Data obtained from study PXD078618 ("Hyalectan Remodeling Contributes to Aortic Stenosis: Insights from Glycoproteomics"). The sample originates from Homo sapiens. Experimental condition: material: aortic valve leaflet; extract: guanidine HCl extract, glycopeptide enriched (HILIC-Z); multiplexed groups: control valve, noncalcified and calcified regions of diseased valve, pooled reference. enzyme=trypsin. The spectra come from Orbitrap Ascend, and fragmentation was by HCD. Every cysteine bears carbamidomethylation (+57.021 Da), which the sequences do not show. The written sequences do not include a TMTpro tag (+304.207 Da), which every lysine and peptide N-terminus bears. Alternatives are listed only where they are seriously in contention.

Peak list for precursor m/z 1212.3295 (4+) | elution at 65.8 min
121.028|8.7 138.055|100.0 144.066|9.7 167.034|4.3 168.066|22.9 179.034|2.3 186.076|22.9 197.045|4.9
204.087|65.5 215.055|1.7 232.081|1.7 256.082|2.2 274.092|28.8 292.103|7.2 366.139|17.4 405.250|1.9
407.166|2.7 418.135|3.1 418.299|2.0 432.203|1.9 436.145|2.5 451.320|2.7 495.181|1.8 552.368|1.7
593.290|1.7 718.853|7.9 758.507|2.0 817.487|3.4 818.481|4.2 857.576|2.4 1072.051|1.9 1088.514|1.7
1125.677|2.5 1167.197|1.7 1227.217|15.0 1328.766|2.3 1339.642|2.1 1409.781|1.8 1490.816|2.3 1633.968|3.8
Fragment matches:
| m/z | ion |
|---|---|
| 451.32 | y1 |
| 552.37 | y2 |
| 418.30 | b1 |
| 758.51 | b4 |
| 857.58 | b5 |
| 138.06 | oxonium HexNAc fragment |
| 144.07 | oxonium HexNAc fragment |
| 168.07 | oxonium HexNAc-2H2O |
| 186.08 | oxonium HexNAc-H2O |
| 204.09 | oxonium HexNAc |
| 274.09 | oxonium NeuAc-H2O |
| 292.10 | oxonium NeuAc |
| 366.14 | oxonium HexHexNAc |
| 818.48 | Y1 3+ |
| 1125.68 | Y0 2+ |
| 1227.22 | Y1 2+ |
| 1328.77 | Y2 2+ |
| 1409.78 | Y3 2+ |
| 1490.82 | Y4 2+ |
Top candidate: LLQVVYLHSNNITK with an N-glycan of about 2596 Da, composition not settled [0.90]